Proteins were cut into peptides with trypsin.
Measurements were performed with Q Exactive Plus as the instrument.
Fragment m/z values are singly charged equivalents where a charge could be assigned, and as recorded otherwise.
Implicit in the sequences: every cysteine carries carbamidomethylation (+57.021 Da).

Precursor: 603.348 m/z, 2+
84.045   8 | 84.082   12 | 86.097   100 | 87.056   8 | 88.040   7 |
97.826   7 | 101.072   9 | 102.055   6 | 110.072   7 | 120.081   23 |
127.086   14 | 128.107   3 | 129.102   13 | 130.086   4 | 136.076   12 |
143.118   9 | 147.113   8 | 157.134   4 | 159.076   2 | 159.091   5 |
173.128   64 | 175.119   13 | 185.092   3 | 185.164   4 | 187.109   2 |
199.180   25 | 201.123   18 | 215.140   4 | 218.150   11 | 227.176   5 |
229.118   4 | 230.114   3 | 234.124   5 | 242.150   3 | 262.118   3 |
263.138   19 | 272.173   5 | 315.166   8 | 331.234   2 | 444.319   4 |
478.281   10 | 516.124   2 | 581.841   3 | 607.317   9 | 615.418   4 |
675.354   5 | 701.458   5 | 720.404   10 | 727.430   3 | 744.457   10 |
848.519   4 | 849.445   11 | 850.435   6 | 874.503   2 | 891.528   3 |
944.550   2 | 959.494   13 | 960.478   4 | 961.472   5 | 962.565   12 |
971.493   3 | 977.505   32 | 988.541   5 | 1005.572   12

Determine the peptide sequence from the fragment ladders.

The precursor ion at m/z 603.348 carries charge 2+, so its neutral mass is 1204.681 Da.

Series: y; read from: C-terminus; start: water plus a proton (19.018):
y1 147.113: +128.095 = K
y2 218.150: +71.037 = A
y3 331.234: +113.084 = L/I
y4 444.319: +113.085 = L/I
y5 615.418: +171.099 = K(+43.01)
y6 744.457: +129.039 = E
y7 891.528: +147.071 = F
y8 1005.572: +114.044 = N
Beyond the last y ion, up to the whole peptide (MH+): 200.12 = a gap that may be L/I + S, or T + V (this step gives no order)

The b ions, taken from the N-terminus, build up from a proton (1.007):
b2 201.123: +200.116 = a gap that may be L/I + S, or T + V (this step gives no order)
b3 315.166: +114.043 = N
b ion 988.541: +673.375 = a gap of unknown composition
The gap from the last b ion to the whole peptide (MH+, less water) is 199.14, which corresponds to a gap that may be A + K (this step gives no order)

Partial sequence: [gap 200.116]NFEK(carb)LLAK. Mass does not tell L from I, so L stands for either.

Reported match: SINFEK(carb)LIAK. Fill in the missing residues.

- SI: calculated 200.116, observed 200.116
The whole peptide comes to 1204.682 Da, against 1204.681 measured.

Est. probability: 0.90
Peak identities:
147.113: y1+
218.150: y2+
331.234: y3+
444.319: y4+
615.418: y5+
744.457: y6+
891.528: y7+
1005.572: y8+
201.123: b2+
315.166: b3+
988.541: b8+
129.102: y1-H2O+
130.086: y1-NH3+
727.430: y6-NH3+
874.503: y7-NH3+
173.128: a2+
199.180: internal LI-CO
227.176: internal LI
234.124: internal NF-CO
262.118: internal NF
84.045: imm(E-H2O)
84.082: imm(K-NH3)
86.097: imm(L/I)
87.056: imm(N)
102.055: imm(E)
120.081: imm(F)